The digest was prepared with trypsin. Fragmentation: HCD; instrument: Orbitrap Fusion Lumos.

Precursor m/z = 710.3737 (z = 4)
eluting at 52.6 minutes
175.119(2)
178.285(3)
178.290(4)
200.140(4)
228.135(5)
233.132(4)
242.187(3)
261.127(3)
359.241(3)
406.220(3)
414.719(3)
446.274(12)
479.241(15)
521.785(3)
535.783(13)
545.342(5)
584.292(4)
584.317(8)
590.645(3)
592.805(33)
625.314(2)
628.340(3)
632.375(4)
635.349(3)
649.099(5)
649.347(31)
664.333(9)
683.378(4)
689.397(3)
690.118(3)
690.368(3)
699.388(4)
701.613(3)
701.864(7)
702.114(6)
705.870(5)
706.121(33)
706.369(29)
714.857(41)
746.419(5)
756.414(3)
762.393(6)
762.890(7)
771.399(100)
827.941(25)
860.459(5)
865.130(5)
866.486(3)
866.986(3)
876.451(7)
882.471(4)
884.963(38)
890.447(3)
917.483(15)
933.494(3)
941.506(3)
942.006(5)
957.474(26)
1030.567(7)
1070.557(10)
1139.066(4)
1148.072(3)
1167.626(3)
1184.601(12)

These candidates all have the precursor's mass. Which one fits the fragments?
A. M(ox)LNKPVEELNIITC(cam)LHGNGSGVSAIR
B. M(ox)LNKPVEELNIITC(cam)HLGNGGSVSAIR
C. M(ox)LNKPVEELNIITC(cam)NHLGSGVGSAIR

Answer B: M(ox)LNKPVEELNIITC(cam)HLGNGGSVSAIR. Matched b and y fragment ions: 27 for A, 29 for B and 23 for C.

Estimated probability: 0.99
Ions assigned:
- 175.119: y1+
- 200.140: int(LN-CO)
- 228.135: int(LN)
- 233.132: a2+
- 261.127: b2+
- 359.241: y3+
- 414.719: b7++
- 446.274: y4+
- 479.241: b8++
- 535.783: b9++
- 545.342: y5+
- 584.292: b10-NH3++
- 584.317: y12++
- 592.805: b10++
- 632.375: y6+
- 649.347: b11++
- 664.333: y13++
- 689.397: y7+
- 699.388: b6+
- 705.870: precursor-H2O++++
- 706.121: precursor-NH3++++
- 706.369: precursor-NH3++++ M+1
- 714.857: y14++
- 746.419: y8+
- 756.414: b13++
- 762.393: y15-H2O++
- 762.890: y15-NH3++
- 771.399: y15++
- 827.941: y16++
- 860.459: y9+
- 876.451: y17-NH3++
- 884.963: y17++
- 917.483: y10+
- 941.506: y18++
- 942.006: y18++ M+1
- 957.474: b8+
- 1030.567: y11+
- 1070.557: b9+
- 1139.066: b21-NH3++
- 1167.626: y12+
- 1184.601: b10+